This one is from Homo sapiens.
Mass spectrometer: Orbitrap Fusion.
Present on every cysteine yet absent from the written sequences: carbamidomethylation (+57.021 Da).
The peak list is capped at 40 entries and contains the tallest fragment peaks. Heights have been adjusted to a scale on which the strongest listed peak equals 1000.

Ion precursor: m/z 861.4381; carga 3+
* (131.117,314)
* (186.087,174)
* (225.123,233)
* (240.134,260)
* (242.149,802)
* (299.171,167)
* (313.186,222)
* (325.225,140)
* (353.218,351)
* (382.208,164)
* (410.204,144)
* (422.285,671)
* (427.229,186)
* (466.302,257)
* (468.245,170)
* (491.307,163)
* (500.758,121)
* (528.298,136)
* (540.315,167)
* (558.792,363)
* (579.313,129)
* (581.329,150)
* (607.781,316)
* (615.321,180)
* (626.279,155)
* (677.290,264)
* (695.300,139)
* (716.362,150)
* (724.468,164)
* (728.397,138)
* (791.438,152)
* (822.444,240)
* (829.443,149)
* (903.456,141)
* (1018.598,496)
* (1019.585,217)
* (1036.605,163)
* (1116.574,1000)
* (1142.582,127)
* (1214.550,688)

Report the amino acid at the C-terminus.
Residue: lysine (K).

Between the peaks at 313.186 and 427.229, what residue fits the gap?
Gap of 114.043 observed, consistent with residue mass 114.043 for asparagine (N).

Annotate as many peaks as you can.
422.29	y4
822.44	y7
1214.55	y11
607.78	y11^2+
242.15	b2
313.19	b3
427.23	b4
540.32	b5
903.46	b8
1142.58	b11
491.31	y5-H3PO4
724.47	y7-H3PO4
1116.57	y11-H3PO4
558.79	y11-H3PO4^2+
791.44	y16-H3PO4^2+
225.12	b2-NH3
410.20	b4-NH3
186.09	int AN
240.13	int PAA
299.17	int ANL
353.22	int PAAL
466.30	int PAALL
626.28	int PGAS(+79.97)PK(+8.01)

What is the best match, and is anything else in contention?
LQANLTFDPAALLPGAS(+79.97)PK(+8.01)S(+79.97)PGLK(+8.01)
Conf.: 99%

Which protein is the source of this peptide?
CapZ-interacting protein (RCSD1, Q6JBY9), residues 89 to 112.

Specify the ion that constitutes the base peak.
m/z 1116.574 is assigned as y11-H3PO4, that is, the last 11 residues (PGASPKSPGLK), charge 1+ after loss of phosphoric acid.